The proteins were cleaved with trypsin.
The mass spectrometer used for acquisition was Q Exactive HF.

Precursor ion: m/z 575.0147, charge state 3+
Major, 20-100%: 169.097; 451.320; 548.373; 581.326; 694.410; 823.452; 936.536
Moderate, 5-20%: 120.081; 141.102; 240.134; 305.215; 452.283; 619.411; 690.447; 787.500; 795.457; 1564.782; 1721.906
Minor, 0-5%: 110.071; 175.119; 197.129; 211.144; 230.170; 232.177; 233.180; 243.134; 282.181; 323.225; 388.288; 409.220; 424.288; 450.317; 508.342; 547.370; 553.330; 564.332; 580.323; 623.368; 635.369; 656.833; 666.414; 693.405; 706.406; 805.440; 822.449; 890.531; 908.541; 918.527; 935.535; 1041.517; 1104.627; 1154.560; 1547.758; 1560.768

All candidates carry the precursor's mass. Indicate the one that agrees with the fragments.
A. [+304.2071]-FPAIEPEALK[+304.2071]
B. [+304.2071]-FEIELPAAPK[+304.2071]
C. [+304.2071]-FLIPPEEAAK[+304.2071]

Best fit: B
A count of matched b and y ions gives 2 for A, 11 for B and 2 for C.

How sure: 99%
Matched peaks: 120.081 imm. F | 141.102 int(PA-CO) | 169.097 int(PA) | 211.144 int(LP) | 240.134 int(PAA) | 243.134 int(EI) | 282.181 int(LPA) | 305.215 intact tag | 424.288 a1 | 451.320 y1 | 452.283 b1 | 548.373 y2 | 553.330 a2 | 581.326 b2 | 619.411 y3 | 666.414 a3 | 690.447 y4 | 694.410 b3 | 787.500 y5 | 795.457 a4 | 805.440 b4-H2O | 823.452 b4 | 908.541 a5 | 918.527 b5-H2O | 936.536 b5 | 1104.627 b7